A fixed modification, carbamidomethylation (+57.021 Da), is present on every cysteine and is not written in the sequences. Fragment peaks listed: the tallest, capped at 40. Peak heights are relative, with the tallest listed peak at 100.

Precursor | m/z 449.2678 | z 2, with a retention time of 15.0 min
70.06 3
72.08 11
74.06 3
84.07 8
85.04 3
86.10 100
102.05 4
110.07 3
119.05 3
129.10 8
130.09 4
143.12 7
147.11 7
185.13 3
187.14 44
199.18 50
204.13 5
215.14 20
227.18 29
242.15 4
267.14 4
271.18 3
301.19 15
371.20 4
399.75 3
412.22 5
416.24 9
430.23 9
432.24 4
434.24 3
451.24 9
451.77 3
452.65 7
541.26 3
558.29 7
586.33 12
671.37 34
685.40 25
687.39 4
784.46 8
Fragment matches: {"y1": 147.11, "y2": 204.13, "y3": 301.19, "y4": 430.23, "y5": 558.29, "y6": 671.37, "y7": 784.46, "b2": 227.18, "y1-H2O": 129.10, "y4-H2O": 412.22, "y5-NH3": 541.26, "a2": 199.18, "internal-LQ": 242.15, "imm. P": 70.06, "imm. L/I": 86.10, "imm. E": 102.05}
Putative IDs:
1. ILLQEPGK - strong
Molecular formula: C41H72N10O12
Matched intensity: 60%
Bond coverage: 7 of 7
From protein: DUF726 domain-containing protein (HU747_04755, A0ABR6V3A6)
Position in protein: 369-376
Species: Pseudomonas taiwanensis
Precursor neutral mass: 896.521 Da

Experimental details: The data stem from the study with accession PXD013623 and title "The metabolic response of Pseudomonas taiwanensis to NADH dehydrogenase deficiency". Taxonomy: Pseudomonas taiwanensis. Recorded for this sample: strain: VLB120; material: cells. The proteins underwent trypsin digestion. The data come from 6550 iFunnel Q-TOF LC/MS.